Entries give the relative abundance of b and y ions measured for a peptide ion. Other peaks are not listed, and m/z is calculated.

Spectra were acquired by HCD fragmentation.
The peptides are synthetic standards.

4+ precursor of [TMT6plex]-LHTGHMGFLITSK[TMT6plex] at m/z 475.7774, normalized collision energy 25
232.158 4 y2 2+
282.681 9 y3 2+
321.839 1 b7 3+
370.862 4 b8 3+
376.276 23 y1
388.224 7 b5 2+
408.557 2 b9 3+
453.745 6 b6 2+
463.308 51 y2
474.266 2 y11 3+
479.934 6 b11 3+
482.255 20 b7 2+
555.789 90 b8 2+
564.355 70 y3
581.361 1 b3
612.331 100 b9 2+
638.382 1 b4
668.873 15 b10 2+
677.440 4 y4
710.895 3 y11 2+
775.441 2 b5

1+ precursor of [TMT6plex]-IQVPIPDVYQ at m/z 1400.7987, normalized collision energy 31
147.076 1 y1
310.140 5 y2
343.254 15 b1
409.208 2 y3
471.313 80 b2
570.381 100 b3
621.288 30 y5
667.434 19 b4
780.518 68 b5
831.425 14 y7
930.493 4 y8
992.598 28 b7
1091.666 11 b8
1254.729 12 b9

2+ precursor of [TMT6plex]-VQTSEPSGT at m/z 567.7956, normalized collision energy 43
120.066 31 y1
177.087 15 y2
264.119 6 y3
329.239 100 b1
361.172 36 y4
457.297 94 b2
558.345 78 b3
645.377 97 b4
774.419 91 b5
871.472 4 b6
958.504 4 b7

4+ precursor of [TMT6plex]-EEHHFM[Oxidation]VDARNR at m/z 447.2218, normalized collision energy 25
258.654 100 y4 2+
313.161 1 b3 2+
359.213 2 b1
381.690 7 b4 2+
387.858 11 y9 3+
433.544 6 y10 3+
439.219 2 y7 2+
455.224 4 b5 2+
488.255 8 b2
512.753 9 y8 2+
528.742 3 b6 2+
578.276 1 b7 2+
581.283 4 y9 2+
625.314 15 b3
635.790 39 b8 2+
762.373 2 b4

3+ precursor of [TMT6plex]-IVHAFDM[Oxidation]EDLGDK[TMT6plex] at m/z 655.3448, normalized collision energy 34
290.194 46 b3 2+
325.713 35 b4 2+
331.208 1 y4 2+
343.254 9 b1
376.276 37 y1
399.247 8 b5 2+
442.323 27 b2
456.761 70 b6 2+
491.303 20 y2
526.760 1 y7 2+
530.278 23 b7 2+
548.324 100 y3
579.382 31 b3
594.800 17 b8 2+
650.419 21 b4
652.313 69 b9 2+
661.408 44 y4
708.855 6 b10 2+
737.366 3 b11 2+
776.435 31 y5
794.879 2 b12 2+
797.487 10 b5
905.478 16 y6
912.514 10 b6
1052.513 3 y7
1167.540 4 y8
1314.609 1 y9

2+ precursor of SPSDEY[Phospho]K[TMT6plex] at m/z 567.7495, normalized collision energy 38
185.092 68 b2
272.124 20 b3
376.276 96 y1
387.151 18 b4
524.234 100 y6 2+
619.305 71 y2
748.348 34 y3
863.375 68 y4
950.407 95 y5

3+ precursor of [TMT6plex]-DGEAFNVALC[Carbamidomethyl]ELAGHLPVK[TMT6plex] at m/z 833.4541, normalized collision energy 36
345.197 3 b1
376.276 21 y1
411.774 2 y5 2+
475.344 4 y2
531.261 6 b3
572.397 100 y3
602.298 11 b4
685.481 21 y4
733.424 1 y11 2+
749.367 9 b5
822.540 4 y5
863.410 25 b6
879.561 9 y6
907.441 4 b15 2+
950.598 5 y7
962.478 15 b7
963.983 2 b16 2+
1033.515 20 b8
1063.682 2 y8
1146.599 11 b9
1192.725 1 y9
1306.630 2 b10
1352.756 1 y10
1435.672 4 b11
1548.757 3 b12
1619.794 2 b13
1676.815 4 b14

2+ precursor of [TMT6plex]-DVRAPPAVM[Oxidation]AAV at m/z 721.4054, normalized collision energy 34
118.086 13 y1
189.123 26 y2
260.160 3 y3
345.197 55 b1
407.196 2 y4
433.258 16 b6 2+
444.266 5 b2
468.777 57 b7 2+
518.311 100 b8 2+
591.829 87 b9 2+
600.367 19 b3
627.347 37 b10 2+
662.866 21 b11 2+
671.404 9 b4
768.457 1 b5
771.407 5 y8
936.546 15 b7
1035.615 14 b8
1182.650 2 b9

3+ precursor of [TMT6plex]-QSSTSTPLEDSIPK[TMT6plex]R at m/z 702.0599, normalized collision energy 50
175.119 100 y1
315.218 19 y3 2+
358.229 91 b1
371.760 3 y4 2+
415.276 26 y5 2+
445.261 57 b2
472.790 4 y6 2+
532.293 54 b3
532.377 4 y2
593.853 1 y8 2+
629.430 40 y3
633.341 53 b4
642.380 6 y9 2+
720.373 54 b5
742.514 6 y4
821.420 31 b6
829.546 41 y5
918.473 2 b7
944.573 10 y6
1031.557 4 b8
1073.615 7 y7
1186.699 4 y8
1275.627 2 b10
1283.752 11 y9